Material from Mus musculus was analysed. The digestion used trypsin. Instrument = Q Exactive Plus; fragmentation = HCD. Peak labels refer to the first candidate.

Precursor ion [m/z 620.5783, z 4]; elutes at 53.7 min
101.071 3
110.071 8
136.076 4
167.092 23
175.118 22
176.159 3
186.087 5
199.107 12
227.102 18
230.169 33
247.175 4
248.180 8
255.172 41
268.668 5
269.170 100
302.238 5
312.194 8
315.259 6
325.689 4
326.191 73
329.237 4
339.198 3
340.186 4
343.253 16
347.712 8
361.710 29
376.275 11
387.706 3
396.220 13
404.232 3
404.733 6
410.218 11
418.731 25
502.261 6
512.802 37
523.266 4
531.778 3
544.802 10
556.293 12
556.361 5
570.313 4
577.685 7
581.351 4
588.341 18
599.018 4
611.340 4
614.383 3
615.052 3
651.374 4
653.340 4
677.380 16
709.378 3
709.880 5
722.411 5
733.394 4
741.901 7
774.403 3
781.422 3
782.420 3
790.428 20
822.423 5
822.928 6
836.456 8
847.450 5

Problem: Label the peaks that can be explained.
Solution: 101.071 [imm. Q]; 110.071 [imm. H]; 175.118 [y1]; 186.087 [int. NA]; 199.107 [int. PE-28]; 227.102 [int. PE]; 230.169 [intact tag]; 269.170 [b2(2+)]; 315.259 [a1]; 326.191 [b3(2+)]; 340.186 [int. PEL]; 343.253 [b1]; 361.710 [b4(2+)]; 410.218 [b5-17(2+)]; 418.731 [b5(2+)]; 512.802 [y9-64(2+)]; 523.266 [b7-17(2+)]; 531.778 [b7(2+)]; 544.802 [y9(2+)]; 651.374 [b3]; 677.380 [y12-64(2+)]; 709.378 [y12(2+)]; 709.880 [y12(2+) 13C]; 722.411 [b4]; 790.428 [y6]; 822.423 [y14(2+)]; 822.928 [y14(2+) 13C]; 836.456 [b5]

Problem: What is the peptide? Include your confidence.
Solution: [TMT6plex]-IH[Carbamidomethyl]NANPELTDGQIQAM[Oxidation]LRR (confidence 0.90)

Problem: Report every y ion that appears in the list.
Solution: y1, y6, y9, y12 and y14.

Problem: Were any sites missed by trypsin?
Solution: After R18; 1 in total.

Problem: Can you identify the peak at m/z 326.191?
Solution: For m/z 326.191, the assignment is b3(2+): the first 3 residues (IHN), charge 2+.

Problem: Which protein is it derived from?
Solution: Acetyl-CoA carboxylase 1 (Acaca, Q5SWU9), residues 2231 to 2249.